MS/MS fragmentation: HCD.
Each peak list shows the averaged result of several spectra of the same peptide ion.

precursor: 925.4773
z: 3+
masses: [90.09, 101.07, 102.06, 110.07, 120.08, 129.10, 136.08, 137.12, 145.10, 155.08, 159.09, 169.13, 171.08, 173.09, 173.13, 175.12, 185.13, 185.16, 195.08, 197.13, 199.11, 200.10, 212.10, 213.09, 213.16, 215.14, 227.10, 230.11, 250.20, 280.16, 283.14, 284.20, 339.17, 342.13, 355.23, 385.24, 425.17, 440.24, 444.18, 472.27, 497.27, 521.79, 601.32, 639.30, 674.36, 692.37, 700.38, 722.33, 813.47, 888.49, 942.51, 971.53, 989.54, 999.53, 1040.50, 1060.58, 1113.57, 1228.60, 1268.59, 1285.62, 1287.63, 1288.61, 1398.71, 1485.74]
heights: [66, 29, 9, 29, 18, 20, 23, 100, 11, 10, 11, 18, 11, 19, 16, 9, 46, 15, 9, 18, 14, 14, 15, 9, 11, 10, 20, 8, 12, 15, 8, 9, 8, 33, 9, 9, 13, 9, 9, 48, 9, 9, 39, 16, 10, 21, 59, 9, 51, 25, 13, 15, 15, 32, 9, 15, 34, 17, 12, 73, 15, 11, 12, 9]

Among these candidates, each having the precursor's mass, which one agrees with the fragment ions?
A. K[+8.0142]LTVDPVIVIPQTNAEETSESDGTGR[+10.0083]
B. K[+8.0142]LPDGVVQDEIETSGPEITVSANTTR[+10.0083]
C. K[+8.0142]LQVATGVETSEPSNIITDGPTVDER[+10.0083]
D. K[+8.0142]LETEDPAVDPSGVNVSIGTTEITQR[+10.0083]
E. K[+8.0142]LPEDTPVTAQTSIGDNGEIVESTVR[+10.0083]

Answer: E

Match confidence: firm
Peak labels: 101.07 = immonium Q; 102.06 = immonium E; 145.10 = internal TA-28; 155.08 = internal TA-18; 169.13 = internal PV-28; 173.09 = internal TA; 185.13 = y_1; 185.16 = internal IV-28; 197.13 = internal PV; 199.11 = internal TP; 200.10 = internal AQ; 212.10 = internal QT-18; 213.16 = internal IV; 227.10 = internal PE; 230.11 = internal QT; 250.20 = b_2; 284.20 = y_2; 342.13 = internal PED; 385.24 = y_3; 472.27 = y_4; 497.27 = internal PVTAQ; 521.79 = b_10-18^2; 601.32 = y_5; 639.30 = internal PEDTPV; 674.36 = b_6-18; 692.37 = b_6; 700.38 = y_6; 813.47 = y_7; 888.49 = b_8; 942.51 = y_8; 971.53 = b_9-18; 989.54 = b_9; 999.53 = y_9; 1060.58 = b_10; 1113.57 = y_10; 1228.60 = y_11; 1268.59 = y_12-17; 1285.62 = y_12; 1398.71 = y_13; 1485.74 = y_14